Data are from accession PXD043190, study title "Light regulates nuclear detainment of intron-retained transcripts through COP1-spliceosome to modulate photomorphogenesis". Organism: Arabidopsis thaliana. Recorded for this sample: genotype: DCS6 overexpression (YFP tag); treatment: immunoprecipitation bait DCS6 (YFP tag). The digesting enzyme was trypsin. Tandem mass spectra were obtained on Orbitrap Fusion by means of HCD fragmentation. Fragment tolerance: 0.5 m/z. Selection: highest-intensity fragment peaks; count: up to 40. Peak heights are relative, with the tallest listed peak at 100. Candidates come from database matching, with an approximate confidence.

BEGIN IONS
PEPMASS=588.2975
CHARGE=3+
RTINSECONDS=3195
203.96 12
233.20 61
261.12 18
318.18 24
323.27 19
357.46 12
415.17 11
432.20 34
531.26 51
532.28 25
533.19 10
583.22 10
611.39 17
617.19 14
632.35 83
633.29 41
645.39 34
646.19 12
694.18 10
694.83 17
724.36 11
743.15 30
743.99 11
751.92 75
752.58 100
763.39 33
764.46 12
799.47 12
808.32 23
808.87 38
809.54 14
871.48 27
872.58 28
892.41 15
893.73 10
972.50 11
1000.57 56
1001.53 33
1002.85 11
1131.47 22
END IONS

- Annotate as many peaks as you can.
  318.18 -> y4 | 432.20 -> y5 | 531.26 -> y6 | 632.35 -> y7 | 763.39 -> y8 | 892.41 -> y9 | 694.83 -> y13++ | 808.32 -> y15++ | 645.39 -> b5 | 323.27 -> b5++ | 871.48 -> b7 | 1000.57 -> b8 | 1131.47 -> b9 | 617.19 -> b10++ | 415.17 -> y5-NH3 | 799.47 -> y15-H2O++ | 724.36 -> b6-H2O | 233.20 -> a2 | 261.12 -> y3 or b2 | 751.92 -> y14++ or b13++ | 633.29 -> y7 isotope | 646.19 -> b5 isotope | 764.46 -> y8 isotope | 1001.53 -> b8 isotope

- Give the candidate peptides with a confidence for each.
  FLDRLPEEMTVNGGGK [99%]

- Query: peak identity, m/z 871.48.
  m/z 871.48 corresponds to b7, i.e. the first 7 residues (FLDRLPE), charge 1+.

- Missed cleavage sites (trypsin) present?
  Missed cleavage count: 1; located after R4.